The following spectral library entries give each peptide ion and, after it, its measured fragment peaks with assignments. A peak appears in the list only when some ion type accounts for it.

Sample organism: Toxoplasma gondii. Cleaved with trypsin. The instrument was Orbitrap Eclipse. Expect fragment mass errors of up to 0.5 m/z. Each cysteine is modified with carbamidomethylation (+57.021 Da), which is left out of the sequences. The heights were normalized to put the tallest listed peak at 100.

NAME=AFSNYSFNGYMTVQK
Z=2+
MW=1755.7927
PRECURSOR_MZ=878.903
120.1   92% (imm F), 129.1   57% (y1-H2O), 147.1   45% (y1), 191.1   46% (a2), 219.2   44% (b2),
374.3   64% (y3), 402.3   100% (b4-H2O), 566.3   52% (b5-NH3), 642.3   44% (a6), 726.6   44% (y12++),
826.5   53% (y7), 940.5   55% (y8), 1174.7   83% (y10)
Posterior probability: 0.98

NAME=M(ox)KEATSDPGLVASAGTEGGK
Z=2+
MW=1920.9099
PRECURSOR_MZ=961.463
261.2   10% (y3), 276.1   21% (b2), 405.2   21% (b3), 476.3   13% (b4), 548.4   21% (y6),
619.3   13% (y7), 706.4   25% (y8), 759.5   16% (y9-H2O or y17++), 777.5   29% (y9), 778.6   15% (y9 isotope),
779.4   28% (b7), 780.4   10% (b7 isotope), 876.6   27% (y10 or b8), 1143.7   100% (y13), 1144.8   32% (y13 isotope),
1345.8   15% (y15), 1446.9   16% (y16)
Posterior probability: 0.99

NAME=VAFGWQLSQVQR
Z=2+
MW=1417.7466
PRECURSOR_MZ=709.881
120.2   53% (imm F), 143.2   35% (a2), 159.1   35% (imm W), 171.0   34% (b2), 175.2   27% (y1),
303.2   22% (y2), 375.2   17% (b4), 402.3   19% (y3), 522.9   16% (y8++), 530.4   18% (y4),
533.4   12% (a5), 617.4   93% (y5), 618.5   22% (y5 isotope), 625.0   14% (y10++), 701.3   13% (precursor-H2O++),
730.5   85% (y6), 731.5   40% (y6 isotope), 841.6   17% (y7-NH3), 842.5   10% (y7-NH3 isotope), 858.6   100% (y7),
859.6   48% (y7 isotope), 1044.7   32% (y8), 1045.7   21% (y8 isotope), 1101.7   64% (y9), 1102.7   33% (y9 isotope),
1248.7   26% (y10), 1249.7   12% (y10 isotope)
Posterior probability: 0.99

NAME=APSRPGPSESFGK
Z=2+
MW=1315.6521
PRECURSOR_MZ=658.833
120.1   23% (imm F), 129.1   40% (y1-H2O), 141.1   9% (a2), 147.1   36% (y1), 169.1   9% (b2),
186.2   23% (y2-H2O), 204.2   79% (y2), 351.2   30% (y3), 352.3   7% (y3 isotope), 412.3   35% (b4),
413.3   8% (b4 isotope), 438.3   29% (y4), 484.0   21% (b10++), 531.4   10% (y10++), 557.5   9% (b11++),
566.4   8% (b6), 567.4   9% (y5), 575.1   11% (y11++), 586.0   17% (b12++), 623.6   70% (y12++),
650.2   100% (precursor-H2O++), 750.4   7% (b8), 751.5   9% (y7), 808.4   5% (y8), 851.5   8% (a9),
879.6   40% (b9), 880.6   15% (b9 isotope), 905.6   39% (y9), 906.6   16% (y9 isotope), 938.6   10% (a10),
948.5   13% (b10-H2O), 966.6   37% (b10), 967.6   16% (b10 isotope), 1113.7   43% (b11), 1114.7   25% (b11 isotope),
1142.6   6% (a12), 1148.7   8% (y11), 1149.6   6% (y11 isotope), 1170.7   33% (b12), 1171.7   21% (b12 isotope)
Posterior probability: 0.99